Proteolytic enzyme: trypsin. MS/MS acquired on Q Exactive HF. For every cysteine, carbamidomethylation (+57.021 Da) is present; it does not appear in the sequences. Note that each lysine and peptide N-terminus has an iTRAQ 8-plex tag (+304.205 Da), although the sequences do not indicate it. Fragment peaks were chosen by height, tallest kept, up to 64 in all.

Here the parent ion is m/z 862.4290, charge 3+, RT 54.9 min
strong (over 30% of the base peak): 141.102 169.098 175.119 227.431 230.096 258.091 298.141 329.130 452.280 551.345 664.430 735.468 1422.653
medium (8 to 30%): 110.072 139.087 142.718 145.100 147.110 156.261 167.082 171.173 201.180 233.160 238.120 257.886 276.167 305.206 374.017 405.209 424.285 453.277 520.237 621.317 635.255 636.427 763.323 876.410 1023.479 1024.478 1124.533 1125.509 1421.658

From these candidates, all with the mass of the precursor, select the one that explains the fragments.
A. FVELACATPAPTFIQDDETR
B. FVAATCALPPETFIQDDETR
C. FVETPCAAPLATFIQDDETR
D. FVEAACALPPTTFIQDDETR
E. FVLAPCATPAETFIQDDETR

Candidate E, FVLAPCATPAETFIQDDETR.

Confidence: 0.99
Assigned peaks: 175.119 [y1], 276.167 [y2], 405.209 [y3], 520.237 [y4], 635.255 [y5], 763.323 [y6], 876.410 [y7], 1023.479 [y8], 1124.533 [y9], 1421.658 [y12], 452.280 [b1], 551.345 [b2], 664.430 [b3], 735.468 [b4], 424.285 [a1], 636.427 [a3], 141.102 [internal-AP-CO], 169.098 [internal-AP], 230.096 [internal-PC-CO], 258.091 [internal-PC], 298.141 [internal-PAE], 329.130 [internal-APC], 1024.478 [y8 13C], 1422.653 [y12 13C]